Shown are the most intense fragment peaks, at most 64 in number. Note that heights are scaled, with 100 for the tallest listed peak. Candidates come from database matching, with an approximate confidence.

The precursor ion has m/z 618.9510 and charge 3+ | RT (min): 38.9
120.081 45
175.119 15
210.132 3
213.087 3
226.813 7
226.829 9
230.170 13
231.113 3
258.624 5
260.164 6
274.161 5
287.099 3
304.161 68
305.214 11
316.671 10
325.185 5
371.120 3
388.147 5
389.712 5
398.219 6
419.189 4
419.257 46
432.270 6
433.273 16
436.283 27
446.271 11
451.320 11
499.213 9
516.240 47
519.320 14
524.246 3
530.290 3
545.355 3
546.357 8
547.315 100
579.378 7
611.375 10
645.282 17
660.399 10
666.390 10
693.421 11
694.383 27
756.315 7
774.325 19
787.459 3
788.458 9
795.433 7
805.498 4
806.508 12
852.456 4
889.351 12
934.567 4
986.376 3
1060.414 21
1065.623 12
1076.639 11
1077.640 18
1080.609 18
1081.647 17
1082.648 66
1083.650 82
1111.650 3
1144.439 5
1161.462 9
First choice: (tmtpro)-NQFTGNDEEPDER
Confidence in the match: 99%
Modified residues: a TMTpro tag on the N-terminus | Formula: C70[13C]7H116N20[15N]2O31 | Intensity explained: 53% | Backbone bonds with an ion: 12 of 12 | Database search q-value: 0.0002 | Precursor neutral mass: 1853.831 Da | Order not fixed by the main ion series: none
Assignments:
* 120.081 = F immonium
* 175.119 = y1
* 213.087 = internal PD
* 258.624 = y4^2
* 287.099 = internal GND
* 304.161 = y2
* 305.214 = tag ion
* 388.147 = internal TGND
* 419.189 = y3
* 419.257 = b1
* 499.213 = y4-17
* 516.240 = y4
* 519.320 = a2
* 530.290 = b2-17
* 547.315 = b2
* 645.282 = y5
* 666.390 = a3
* 694.383 = b3
* 756.315 = y6-18
* 774.325 = y6
* 795.433 = b4
* 852.456 = b5
* 889.351 = y7
* 986.376 = y8-17
* 1060.414 = y9
* 1144.439 = y10-17
* 1161.462 = y10
Probably co-isolated: (tmtpro)-VAANAGK(tmtpro)/2 at m/z 619.89, with y1 451.320, b3 546.357, y3 579.378, b4 660.399, y4 693.421, b6 788.458

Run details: Sampled organism(s): Bdellovibrio bacteriovorus HD100. The digestion used trypsin. For these measurements the instrument was Orbitrap Fusion Lumos.